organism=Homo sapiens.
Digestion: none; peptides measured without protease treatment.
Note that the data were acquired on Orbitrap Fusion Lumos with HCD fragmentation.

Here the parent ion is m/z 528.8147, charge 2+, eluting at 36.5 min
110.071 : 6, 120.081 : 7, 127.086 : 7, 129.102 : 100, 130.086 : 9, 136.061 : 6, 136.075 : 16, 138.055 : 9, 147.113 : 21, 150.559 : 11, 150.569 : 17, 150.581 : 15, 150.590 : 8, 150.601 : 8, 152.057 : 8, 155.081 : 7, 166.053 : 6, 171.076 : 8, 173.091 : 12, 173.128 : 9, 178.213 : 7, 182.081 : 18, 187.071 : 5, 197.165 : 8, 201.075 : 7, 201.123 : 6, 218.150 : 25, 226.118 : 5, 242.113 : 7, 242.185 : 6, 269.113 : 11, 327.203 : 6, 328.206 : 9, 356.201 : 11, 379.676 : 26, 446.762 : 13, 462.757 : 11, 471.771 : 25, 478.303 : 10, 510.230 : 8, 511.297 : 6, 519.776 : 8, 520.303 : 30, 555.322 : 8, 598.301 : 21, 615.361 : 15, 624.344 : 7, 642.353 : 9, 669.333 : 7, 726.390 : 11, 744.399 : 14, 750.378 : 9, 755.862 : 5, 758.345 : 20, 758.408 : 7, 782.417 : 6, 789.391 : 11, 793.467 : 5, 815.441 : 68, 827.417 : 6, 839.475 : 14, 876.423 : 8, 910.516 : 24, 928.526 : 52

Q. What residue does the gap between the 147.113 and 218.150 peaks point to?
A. Gap 71.037: alanine (A), residue mass 71.037.

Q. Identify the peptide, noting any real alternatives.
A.
1. KLAEHFLAK, probability 99%

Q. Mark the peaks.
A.
129.102 → y1-H2O
815.441 → y7
928.526 → y8
520.303 → precursor-NH3(2+)
218.150 → y2
910.516 → b8
147.113 → y1
615.361 → y5
839.475 → b7
744.399 → y6
726.390 → b6
478.303 → y4
130.086 → y1-NH3
120.081 → immonium F
110.071 → immonium H
242.185 → b2
201.123 → y2-NH3

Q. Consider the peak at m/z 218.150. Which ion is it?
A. m/z: 218.150 | Ion: y2 | Description: the last 2 residues (AK), charge 1+

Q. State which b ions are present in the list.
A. b2, b6, b7 and b8.

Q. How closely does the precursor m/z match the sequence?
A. By calculation the m/z is 528.8137, which means an error of +2.0 ppm.